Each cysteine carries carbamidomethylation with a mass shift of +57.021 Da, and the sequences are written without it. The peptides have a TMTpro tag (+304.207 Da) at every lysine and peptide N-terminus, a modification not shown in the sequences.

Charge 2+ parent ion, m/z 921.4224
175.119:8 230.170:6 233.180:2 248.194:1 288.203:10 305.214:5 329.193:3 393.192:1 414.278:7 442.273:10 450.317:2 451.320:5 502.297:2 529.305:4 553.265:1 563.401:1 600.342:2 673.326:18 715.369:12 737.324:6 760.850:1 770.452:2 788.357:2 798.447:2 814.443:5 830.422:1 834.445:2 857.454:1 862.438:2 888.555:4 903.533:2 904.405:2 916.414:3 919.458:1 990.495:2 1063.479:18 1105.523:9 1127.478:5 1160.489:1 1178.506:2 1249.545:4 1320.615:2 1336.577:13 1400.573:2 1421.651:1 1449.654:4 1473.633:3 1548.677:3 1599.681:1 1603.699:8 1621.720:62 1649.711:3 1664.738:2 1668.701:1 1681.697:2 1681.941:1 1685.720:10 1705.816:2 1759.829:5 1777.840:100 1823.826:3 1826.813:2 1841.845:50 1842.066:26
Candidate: HSADFGADSQEAM(ox)R
Assignment confidence: 0.99
Alternative assignments: n/a
Calculated monoisotopic mass: 1840.8335 Da
Cleavages seen: 12 of 13
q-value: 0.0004
Source protein: Myoglobin (MB, A0A9F2N9H4)
Location: 120-133
Stretches of unproven order: S9-Q10
Labelled peaks: 1841.845 -> p+, 673.326 -> y6-CH4SO+, 1063.479 -> y10-CH4SO+, 1336.577 -> y13-CH4SO+, 715.369 -> b4+, 442.273 -> b1+, 1105.523 -> b8+, 175.119 -> y1+, 414.278 -> a1+, 737.324 -> y6+, 1127.478 -> y10+, 305.214 -> intact tag, 1449.654 -> b11+, 1249.545 -> y12-CH4SO+, 529.305 -> b2+, 1649.711 -> b13-H2O+, 916.414 -> y9-CH4SO+, 329.193 -> y3-CH4SO+, 1178.506 -> y11-CH4SO+, 1320.615 -> b10+, 600.342 -> b3+, 990.495 -> b7+, 862.438 -> b5+, 1400.573 -> y13+, 834.445 -> a5+, 788.357 -> y7-CH4SO+, 393.192 -> y3+, 553.265 -> b8++, 919.458 -> b6+, 760.850 -> b12++, 1421.651 -> a11+

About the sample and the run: The sample under study is from Python bivittatus. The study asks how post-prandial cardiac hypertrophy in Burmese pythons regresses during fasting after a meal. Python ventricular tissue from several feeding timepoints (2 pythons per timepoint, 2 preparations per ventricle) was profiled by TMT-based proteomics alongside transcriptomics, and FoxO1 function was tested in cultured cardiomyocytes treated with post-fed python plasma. Conditions of this sample: material: heart ventricle tissue; mixed: pooled feeding timepoints (TMT multiplex). Protease: trypsin. The instrument used was Q Exactive HF-X. Fragment peaks have been charge-reduced to 1+ wherever their charge could be determined.